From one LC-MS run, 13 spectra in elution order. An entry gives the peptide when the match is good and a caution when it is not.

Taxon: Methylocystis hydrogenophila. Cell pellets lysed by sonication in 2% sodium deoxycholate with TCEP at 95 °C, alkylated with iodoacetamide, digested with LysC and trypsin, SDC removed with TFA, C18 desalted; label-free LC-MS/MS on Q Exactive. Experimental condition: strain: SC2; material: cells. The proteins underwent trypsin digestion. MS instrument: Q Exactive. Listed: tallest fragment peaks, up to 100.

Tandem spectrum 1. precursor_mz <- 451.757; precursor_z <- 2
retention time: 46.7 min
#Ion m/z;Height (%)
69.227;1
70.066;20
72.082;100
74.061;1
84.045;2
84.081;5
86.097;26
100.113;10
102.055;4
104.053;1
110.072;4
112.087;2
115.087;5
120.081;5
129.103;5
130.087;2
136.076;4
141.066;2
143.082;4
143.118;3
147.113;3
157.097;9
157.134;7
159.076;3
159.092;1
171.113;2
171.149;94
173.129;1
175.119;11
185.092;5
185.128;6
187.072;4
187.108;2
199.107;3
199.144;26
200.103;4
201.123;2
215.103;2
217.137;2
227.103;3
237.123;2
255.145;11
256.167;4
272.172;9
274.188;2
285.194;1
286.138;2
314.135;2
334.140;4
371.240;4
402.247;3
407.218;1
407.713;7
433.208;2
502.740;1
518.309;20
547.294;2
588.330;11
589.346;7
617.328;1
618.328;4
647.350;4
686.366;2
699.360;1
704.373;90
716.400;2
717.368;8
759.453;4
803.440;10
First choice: no confident match

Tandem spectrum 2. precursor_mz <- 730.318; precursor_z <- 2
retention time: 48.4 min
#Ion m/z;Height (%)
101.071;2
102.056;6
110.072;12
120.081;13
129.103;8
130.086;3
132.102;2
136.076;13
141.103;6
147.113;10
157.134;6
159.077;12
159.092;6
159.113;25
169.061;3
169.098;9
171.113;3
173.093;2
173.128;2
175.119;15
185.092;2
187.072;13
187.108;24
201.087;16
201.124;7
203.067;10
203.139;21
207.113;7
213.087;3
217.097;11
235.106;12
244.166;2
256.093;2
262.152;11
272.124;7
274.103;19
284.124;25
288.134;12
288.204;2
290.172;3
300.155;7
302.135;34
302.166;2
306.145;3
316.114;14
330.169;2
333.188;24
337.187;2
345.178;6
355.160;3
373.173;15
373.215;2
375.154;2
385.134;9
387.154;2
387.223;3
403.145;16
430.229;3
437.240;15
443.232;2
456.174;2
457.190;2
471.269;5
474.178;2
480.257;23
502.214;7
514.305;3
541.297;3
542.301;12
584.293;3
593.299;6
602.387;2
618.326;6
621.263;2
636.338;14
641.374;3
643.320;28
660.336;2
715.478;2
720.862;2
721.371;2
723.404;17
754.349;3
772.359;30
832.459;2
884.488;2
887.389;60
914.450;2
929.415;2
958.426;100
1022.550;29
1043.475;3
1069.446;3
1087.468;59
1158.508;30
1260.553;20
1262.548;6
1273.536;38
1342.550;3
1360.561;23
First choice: VSDAEADEYFASR
Confidence: secure
Alternative assignments: none found
Molecular formula: C62H90N16O25 | Monoisotopic mass: 1458.6263 Da
Fragment matches:
- 958.43: y8
- 887.39: y7
- 1087.47: y9
- 1273.54: y11
- 302.14: b3
- 772.36: y6
- 1158.51: y10
- 643.32: y5
- 159.11: a2
- 284.12: b3-H2O
- 187.11: b2
- 333.19: y3
- 1360.56: y12
- 480.26: y4
- 274.10: SDA internal
- 201.09: AE internal
- 403.15: SDAE internal
- 373.17: b4
- 175.12: y1
- 316.11: DAE internal
- 187.07: DA internal
- 120.08: F immonium
- 136.08: Y immonium
- 288.13: FAS-H2O internal
- 159.08: AS internal
- 262.15: y2
- 203.07: SD internal
- 169.10: b2-H2O
- 502.21: b5
- 272.12: AEA internal
- 102.06: E immonium
- 345.18: a4
- 754.35: y6-H2O
- 306.15: FAS internal
- 1342.55: y12-H2O
- 355.16: b4-H2O
- 173.09: AE-CO internal
- 387.15: DAEA internal
- 256.09: SDA-H2O internal

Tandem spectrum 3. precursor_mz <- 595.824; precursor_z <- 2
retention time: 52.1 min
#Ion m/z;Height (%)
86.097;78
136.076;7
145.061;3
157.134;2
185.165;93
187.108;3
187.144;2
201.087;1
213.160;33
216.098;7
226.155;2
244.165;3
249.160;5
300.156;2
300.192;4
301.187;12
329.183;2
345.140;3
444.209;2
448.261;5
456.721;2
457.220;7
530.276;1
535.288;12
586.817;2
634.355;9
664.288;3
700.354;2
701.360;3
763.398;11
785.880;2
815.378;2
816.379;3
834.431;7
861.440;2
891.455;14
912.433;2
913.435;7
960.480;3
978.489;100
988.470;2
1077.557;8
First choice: IVSGAEVSFGPK
Confidence: secure
Alternative assignments: none found
Molecular formula: C54H87N13O17 | Monoisotopic mass: 1189.6343 Da
Fragment matches:
- 978.49: y10
- 185.17: a2
- 86.10: L/I immonium
- 213.16: b2
- 891.46: y9
- 535.29: y5
- 301.19: y3
- 763.40: y7
- 634.36: y6
- 1077.56: y11
- 216.10: SGA internal
- 834.43: y8
- 300.19: b3
- 345.14: SGAE internal
- 145.06: SG internal
- 244.17: y2
- 187.11: VS internal
- 960.48: y10-H2O
- 586.82: parent-H2O²⁺
- 300.16: AEV internal
- 226.16: y2-H2O
- 201.09: AE internal
- 530.28: y11-H2O²⁺

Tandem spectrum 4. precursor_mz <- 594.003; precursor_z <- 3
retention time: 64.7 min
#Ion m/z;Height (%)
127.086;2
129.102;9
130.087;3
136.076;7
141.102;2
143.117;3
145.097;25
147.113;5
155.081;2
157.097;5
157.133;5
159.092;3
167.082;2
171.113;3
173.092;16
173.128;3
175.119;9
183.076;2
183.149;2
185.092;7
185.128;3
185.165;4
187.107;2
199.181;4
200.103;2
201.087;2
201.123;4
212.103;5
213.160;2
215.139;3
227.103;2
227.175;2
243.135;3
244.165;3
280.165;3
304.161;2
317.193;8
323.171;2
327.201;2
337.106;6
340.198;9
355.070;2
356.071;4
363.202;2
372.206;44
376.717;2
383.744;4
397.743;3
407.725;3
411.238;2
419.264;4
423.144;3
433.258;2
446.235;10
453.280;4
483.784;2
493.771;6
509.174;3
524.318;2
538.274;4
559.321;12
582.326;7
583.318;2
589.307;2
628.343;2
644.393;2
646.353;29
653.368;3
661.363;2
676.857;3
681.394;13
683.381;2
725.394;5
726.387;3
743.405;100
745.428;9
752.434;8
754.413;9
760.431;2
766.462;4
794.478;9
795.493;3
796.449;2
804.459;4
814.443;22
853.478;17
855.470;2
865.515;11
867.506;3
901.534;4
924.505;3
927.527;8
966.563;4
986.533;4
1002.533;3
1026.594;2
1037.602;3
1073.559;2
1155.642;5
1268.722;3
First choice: no peptide assigned

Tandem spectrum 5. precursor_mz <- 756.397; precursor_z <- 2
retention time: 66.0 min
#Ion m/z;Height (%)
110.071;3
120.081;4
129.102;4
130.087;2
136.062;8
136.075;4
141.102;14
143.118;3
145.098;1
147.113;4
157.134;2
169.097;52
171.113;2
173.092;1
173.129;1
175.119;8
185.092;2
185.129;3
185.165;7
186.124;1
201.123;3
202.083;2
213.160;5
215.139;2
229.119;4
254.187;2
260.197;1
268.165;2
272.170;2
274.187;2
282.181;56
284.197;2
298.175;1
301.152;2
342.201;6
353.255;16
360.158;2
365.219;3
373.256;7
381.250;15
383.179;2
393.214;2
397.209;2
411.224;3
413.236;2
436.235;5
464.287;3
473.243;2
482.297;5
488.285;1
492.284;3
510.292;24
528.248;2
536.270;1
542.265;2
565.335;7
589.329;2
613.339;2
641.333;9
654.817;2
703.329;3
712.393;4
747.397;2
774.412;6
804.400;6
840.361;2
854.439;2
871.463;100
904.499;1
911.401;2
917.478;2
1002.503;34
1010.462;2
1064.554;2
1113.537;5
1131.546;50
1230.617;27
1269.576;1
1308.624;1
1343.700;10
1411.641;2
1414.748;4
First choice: PALVEMPGQTDVVR
Confidence: secure
Alternative assignments: none found
Molecular formula: C65H110N18O21S | Monoisotopic mass: 1510.7814 Da
Fragment matches:
- 871.46: y8
- 282.18: b3
- 169.10: b2
- 1131.55: y10
- 1002.50: y9
- 1230.62: y11
- 510.29: b5
- 353.26: a4
- 381.25: b4
- 141.10: a2
- 1343.70: y12
- 641.33: b6
- 175.12: y1
- 373.26: y3
- 185.17: LV-CO internal
- 774.41: y7
- 342.20: LVE internal
- 1113.54: y10-H2O
- 482.30: a5
- 436.24: y8²⁺
- 213.16: LV internal
- 1414.75: y13
- 229.12: VE internal
- 201.12: VE-CO internal
- 185.13: AL internal
- 492.28: b5-H2O
- 589.33: y5
- 854.44: y8-NH3
- 747.40: parent-H2O²⁺
- 254.19: a3
- 274.19: y2
- 157.13: AL-CO internal
- 613.34: a6
- 360.16: VEM internal
- 473.24: LVEM internal
- 284.20: ALV internal
- 488.29: y4

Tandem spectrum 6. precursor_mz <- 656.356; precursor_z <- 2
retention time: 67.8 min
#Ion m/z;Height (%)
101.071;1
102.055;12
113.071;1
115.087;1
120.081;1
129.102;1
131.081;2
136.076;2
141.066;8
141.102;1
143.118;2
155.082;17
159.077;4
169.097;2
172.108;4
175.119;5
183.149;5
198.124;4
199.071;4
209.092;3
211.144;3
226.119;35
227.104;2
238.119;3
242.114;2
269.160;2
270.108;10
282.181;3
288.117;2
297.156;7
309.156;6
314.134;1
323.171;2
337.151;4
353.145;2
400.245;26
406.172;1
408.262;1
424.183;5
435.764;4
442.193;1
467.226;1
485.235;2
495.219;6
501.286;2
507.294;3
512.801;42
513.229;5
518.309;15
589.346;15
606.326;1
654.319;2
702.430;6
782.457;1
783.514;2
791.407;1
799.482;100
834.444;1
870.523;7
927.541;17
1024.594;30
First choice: no reliable match

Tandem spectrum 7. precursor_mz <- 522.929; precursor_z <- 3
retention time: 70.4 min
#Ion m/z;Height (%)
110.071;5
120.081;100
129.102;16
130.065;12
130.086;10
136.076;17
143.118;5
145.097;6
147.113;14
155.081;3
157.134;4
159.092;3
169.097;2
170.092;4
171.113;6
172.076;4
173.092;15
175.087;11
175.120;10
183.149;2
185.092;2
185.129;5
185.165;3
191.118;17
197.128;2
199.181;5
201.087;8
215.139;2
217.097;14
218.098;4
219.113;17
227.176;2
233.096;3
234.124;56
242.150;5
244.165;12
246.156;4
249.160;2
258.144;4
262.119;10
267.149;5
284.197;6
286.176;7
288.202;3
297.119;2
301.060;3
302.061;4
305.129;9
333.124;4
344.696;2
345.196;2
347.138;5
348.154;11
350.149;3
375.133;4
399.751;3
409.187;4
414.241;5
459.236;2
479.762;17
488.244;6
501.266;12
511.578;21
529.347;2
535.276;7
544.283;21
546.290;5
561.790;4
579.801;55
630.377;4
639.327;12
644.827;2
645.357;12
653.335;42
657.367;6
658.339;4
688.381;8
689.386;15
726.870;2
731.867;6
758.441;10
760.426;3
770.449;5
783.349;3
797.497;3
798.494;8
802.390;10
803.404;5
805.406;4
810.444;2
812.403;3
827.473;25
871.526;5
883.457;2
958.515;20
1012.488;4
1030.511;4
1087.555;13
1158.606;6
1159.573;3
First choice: NFFAEMGVR(me)PQEK
Confidence: uncertain
Alternative assignments: none found
Fragment matches:
- 120.08: F immonium
- 234.12: a2
- 579.80: y10²⁺
- 653.34: y11²⁺
- 827.47: y7
- 544.28: y9²⁺
- 958.52: y8
- 219.11: FA internal
- 191.12: FA-CO internal
- 479.76: y8²⁺
- 129.10: y1-H2O
- 173.09: AE-CO internal
- 147.11: y1
- 1087.56: y9
- 501.27: y4
- 348.15: FAE internal
- 130.09: y1-NH3
- 262.12: b2
- 201.09: AE internal
- 535.28: y9-H2O²⁺
- 414.24: y7²⁺
- 770.45: y6
- 258.14: y2-H2O
- 409.19: b3
- 644.83: y11-NH3²⁺
- 726.87: y12²⁺
- 810.44: y7-NH3

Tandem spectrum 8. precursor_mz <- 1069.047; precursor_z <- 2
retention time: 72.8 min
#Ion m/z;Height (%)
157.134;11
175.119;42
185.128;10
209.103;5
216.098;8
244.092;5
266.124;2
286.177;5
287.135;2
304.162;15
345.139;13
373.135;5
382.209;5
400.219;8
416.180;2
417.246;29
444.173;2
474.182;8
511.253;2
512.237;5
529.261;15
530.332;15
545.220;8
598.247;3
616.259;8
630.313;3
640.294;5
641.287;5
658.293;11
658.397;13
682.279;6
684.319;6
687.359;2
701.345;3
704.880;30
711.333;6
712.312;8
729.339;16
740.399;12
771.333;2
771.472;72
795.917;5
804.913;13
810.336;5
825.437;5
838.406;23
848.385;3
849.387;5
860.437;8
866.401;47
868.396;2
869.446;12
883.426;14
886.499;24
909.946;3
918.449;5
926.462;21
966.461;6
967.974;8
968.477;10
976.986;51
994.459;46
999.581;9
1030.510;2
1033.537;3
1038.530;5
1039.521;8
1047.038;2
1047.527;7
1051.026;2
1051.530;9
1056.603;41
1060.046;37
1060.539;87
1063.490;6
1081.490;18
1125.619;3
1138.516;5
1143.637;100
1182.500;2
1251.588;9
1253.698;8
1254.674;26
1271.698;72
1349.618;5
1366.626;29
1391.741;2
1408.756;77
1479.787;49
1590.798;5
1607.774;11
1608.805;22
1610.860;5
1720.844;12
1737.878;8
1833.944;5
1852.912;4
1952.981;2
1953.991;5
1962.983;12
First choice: unidentified

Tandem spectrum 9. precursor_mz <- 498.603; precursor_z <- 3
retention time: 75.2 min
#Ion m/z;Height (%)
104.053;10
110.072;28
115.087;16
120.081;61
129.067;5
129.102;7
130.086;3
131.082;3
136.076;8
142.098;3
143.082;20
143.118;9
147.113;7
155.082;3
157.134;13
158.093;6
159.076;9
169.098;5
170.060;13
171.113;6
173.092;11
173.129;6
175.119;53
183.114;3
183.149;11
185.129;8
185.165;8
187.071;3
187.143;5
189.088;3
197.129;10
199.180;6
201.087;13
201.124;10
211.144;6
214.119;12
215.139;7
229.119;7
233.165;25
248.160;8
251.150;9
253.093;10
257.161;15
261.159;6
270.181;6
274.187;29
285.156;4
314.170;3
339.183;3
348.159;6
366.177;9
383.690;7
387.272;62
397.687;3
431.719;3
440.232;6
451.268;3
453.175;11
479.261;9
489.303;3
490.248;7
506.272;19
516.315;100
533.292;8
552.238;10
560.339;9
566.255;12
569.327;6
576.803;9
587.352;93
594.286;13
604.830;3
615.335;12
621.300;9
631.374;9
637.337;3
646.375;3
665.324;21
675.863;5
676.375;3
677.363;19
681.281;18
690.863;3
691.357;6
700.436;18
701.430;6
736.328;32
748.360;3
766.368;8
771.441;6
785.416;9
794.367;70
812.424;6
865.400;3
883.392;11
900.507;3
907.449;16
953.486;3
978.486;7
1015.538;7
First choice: LDIHDAELAE(me)VVR
Confidence: uncertain
Alternative assignments: none found
Fragment matches:
- 516.32: y4
- 587.35: y5
- 794.37: b7
- 175.12: y1
- 274.19: y2
- 110.07: H immonium
- 665.32: b6
- 700.44: y6
- 907.45: b8
- 257.16: y2-NH3
- 201.09: AE internal
- 157.13: LA-CO internal
- 594.29: b5
- 173.09: AE-CO internal
- 453.18: HDAE internal
- 253.09: HD internal
- 201.12: a2
- 366.18: DIH internal
- 159.08: DA-CO internal
- 576.80: y10²⁺
- 479.26: b4
- 251.15: IH internal
- 766.37: a7
- 185.13: LA internal
- 229.12: b2
- 1015.54: y9
- 978.49: b9
- 158.09: y1-NH3
- 187.07: DA internal
- 314.17: AEL internal
- 690.86: y12²⁺
- 397.69: b7²⁺
- 900.51: y8
- 451.27: a4

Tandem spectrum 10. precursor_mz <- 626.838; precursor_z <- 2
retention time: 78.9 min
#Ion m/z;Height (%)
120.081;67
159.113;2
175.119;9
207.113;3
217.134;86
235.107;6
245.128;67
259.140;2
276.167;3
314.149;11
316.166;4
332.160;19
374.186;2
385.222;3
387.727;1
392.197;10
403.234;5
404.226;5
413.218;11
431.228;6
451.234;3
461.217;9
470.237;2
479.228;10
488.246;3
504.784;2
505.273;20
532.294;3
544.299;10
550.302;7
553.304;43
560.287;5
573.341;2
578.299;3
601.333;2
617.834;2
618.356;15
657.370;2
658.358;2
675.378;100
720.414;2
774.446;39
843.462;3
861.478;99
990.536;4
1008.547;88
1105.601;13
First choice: FPFSVGLTQSR(me)
Confidence: uncertain
Alternative assignments: none found
Fragment matches:
- 675.38: y6
- 861.48: y8
- 1008.55: y9
- 217.13: a2
- 120.08: F immonium
- 245.13: b2
- 553.30: y10²⁺
- 774.45: y7
- 505.27: y4
- 332.16: PFS internal
- 618.36: y5
- 1105.60: y10
- 314.15: PFS-H2O internal
- 479.23: b4
- 392.20: b3
- 544.30: y10-H2O²⁺
- 461.22: b4-H2O
- 550.30: a5
- 431.23: PFSV internal
- 235.11: FS internal
- 404.23: y3
- 560.29: b5-H2O
- 990.54: y9-H2O
- 843.46: y8-H2O
- 276.17: y2
- 207.11: FS-CO internal
- 488.25: y4-NH3
- 578.30: b5
- 451.23: a4
- 658.36: y6-NH3
- 374.19: b3-H2O
- 617.83: parent-H2O²⁺
- 259.14: y2-NH3
- 601.33: y5-NH3
- 657.37: y6-H2O
- 387.73: y7²⁺

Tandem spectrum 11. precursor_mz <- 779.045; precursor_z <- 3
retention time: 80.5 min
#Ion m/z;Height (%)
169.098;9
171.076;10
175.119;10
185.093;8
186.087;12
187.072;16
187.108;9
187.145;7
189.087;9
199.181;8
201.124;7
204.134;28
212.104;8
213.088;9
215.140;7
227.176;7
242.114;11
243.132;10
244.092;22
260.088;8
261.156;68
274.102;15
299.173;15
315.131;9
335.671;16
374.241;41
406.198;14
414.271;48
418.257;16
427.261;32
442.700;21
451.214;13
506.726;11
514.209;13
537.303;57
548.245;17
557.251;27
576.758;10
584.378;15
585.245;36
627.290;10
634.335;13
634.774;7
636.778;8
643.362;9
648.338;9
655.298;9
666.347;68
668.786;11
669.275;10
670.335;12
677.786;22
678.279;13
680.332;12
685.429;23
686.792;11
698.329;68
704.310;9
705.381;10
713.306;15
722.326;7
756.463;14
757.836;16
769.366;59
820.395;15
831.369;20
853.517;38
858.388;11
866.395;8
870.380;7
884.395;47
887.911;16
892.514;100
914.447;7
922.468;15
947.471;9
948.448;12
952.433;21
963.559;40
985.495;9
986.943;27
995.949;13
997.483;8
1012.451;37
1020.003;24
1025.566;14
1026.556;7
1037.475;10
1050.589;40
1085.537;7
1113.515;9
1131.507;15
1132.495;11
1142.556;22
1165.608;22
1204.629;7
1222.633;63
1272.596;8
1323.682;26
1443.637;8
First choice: none found

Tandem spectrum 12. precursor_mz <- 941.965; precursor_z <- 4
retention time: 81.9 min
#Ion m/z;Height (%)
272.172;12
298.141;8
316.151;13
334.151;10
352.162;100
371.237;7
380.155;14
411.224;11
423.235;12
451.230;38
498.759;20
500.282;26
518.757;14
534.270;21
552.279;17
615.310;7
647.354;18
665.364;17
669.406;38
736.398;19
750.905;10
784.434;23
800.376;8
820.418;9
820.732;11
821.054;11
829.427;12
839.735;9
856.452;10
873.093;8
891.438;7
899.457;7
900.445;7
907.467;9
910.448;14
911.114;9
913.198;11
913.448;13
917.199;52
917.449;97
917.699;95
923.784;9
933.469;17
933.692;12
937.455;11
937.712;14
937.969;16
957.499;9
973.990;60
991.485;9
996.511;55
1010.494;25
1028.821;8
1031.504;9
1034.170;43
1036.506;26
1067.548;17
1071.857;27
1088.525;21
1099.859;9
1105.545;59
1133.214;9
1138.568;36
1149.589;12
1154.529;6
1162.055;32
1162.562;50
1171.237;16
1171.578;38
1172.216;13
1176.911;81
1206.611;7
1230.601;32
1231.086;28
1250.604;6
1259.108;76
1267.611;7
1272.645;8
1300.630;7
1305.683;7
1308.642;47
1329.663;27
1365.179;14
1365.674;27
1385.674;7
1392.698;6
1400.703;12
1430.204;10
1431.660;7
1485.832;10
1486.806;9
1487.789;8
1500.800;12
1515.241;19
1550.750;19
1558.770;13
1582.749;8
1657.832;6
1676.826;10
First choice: no peptide assigned

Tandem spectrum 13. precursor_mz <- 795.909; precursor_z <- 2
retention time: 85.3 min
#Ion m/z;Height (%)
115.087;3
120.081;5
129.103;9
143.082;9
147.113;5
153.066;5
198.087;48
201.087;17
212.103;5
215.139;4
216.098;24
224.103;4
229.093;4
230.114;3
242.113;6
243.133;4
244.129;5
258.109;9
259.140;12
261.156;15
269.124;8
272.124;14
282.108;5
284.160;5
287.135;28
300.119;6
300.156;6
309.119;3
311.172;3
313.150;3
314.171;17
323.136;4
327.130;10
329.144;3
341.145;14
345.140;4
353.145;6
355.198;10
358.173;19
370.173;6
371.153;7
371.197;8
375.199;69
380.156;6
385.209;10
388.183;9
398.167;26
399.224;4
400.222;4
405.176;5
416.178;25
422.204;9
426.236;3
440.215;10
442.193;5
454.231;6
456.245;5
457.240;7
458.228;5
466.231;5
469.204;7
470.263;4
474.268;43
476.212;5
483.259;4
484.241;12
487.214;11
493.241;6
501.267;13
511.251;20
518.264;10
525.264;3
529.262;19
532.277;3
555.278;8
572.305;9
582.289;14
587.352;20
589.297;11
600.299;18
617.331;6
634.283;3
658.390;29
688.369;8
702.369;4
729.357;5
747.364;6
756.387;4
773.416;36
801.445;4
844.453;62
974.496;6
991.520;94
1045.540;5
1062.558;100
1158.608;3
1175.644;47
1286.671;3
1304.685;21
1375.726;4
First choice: GSAAELAFAN(deam)ALVNNK
Confidence: secure
Alternative assignments: none found
Molecular formula: C69H111N19O24 | Monoisotopic mass: 1589.8049 Da
Fragment matches:
- 1062.56: y10
- 991.52: y9
- 375.20: y3
- 844.45: y8
- 198.09: b3-H2O
- 1175.64: y11
- 474.27: y4
- 773.42: y7
- 658.39: y6
- 287.14: b4
- 398.17: b5-H2O
- 416.18: b5
- 216.10: b3
- 1304.69: y12
- 511.25: b6-H2O
- 587.35: y5
- 358.17: y3-NH3
- 529.26: b6
- 600.30: b7
- 314.17: AEL internal
- 201.09: AE internal
- 261.16: y2
- 272.12: AAE internal
- 582.29: b7-H2O
- 501.27: a6
- 259.14: a4
- 385.21: AAEL internal
- 143.08: AA internal
- 572.31: a7
- 129.10: y1-H2O
- 258.11: AN(deam)A internal
- 388.18: a5
- 269.12: b4-H2O
- 688.37: y13²⁺
- 457.24: y4-NH3
- 300.16: N(deam)AL internal
- 974.50: y9-NH3
- 747.36: b8
- 1045.54: y10-NH3
- 405.18: AFAN(deam) internal
- 147.11: y1
- 244.13: y2-NH3
- 120.08: F immonium
- 212.10: SAA-H2O internal
- 729.36: b8-H2O
- 756.39: y7-NH3
- 1375.73: y13
- 399.22: N(deam)ALV internal
- 243.13: EL internal
- 215.14: EL-CO internal
- 229.09: NN internal
- 1286.67: y12-H2O
- 1158.61: y11-NH3
- 115.09: AA-CO internal
- 230.11: SAA internal